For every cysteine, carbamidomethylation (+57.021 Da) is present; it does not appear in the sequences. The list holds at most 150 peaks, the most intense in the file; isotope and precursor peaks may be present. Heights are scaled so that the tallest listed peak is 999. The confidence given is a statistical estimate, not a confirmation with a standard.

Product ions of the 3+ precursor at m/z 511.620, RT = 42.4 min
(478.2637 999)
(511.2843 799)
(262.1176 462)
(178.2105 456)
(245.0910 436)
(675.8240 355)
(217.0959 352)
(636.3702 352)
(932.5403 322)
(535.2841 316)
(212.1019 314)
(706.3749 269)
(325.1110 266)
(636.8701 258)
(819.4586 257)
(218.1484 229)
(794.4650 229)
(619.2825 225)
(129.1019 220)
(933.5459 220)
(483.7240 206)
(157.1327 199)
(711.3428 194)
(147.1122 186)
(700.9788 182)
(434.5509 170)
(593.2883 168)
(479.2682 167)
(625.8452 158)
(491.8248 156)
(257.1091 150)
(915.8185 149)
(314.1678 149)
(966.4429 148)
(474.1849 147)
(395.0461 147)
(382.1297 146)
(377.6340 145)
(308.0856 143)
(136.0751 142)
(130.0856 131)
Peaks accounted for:
- 147.11: y1 +K
- 218.15: y2 +A
- 478.26: y4 +PY
- 593.29: y5 +D
- 706.37: y6 +I
- 819.46: y7 +L
- 932.54: y8 +L
- 636.37: y11^2 +PNK
- 262.12: b2 +FN
- 129.10: y1-H2O
- 130.09: y1-NH3
- 245.09: b2-NH3
- 212.10: internal NP
- 136.08: Imm-Y
- 479.27: y4 13C
- 636.87: y11^2 13C
- 933.55: y8 13C
Assignment: FNPNKLLIDPYAK
Estimated confidence: 0.99
Competing matches: none found
Modifications: none
Formula: C73H113N17O19
Calculated monoisotopic mass: 1531.8399 Da
Matched intensity: 48%
Bonds covered: 8 of 12
Observed mass: 1531.838 Da

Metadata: Proteins were subjected to digestion with trypsin. Fragmentation was carried out by HCD, with Orbitrap Fusion Lumos as the instrument.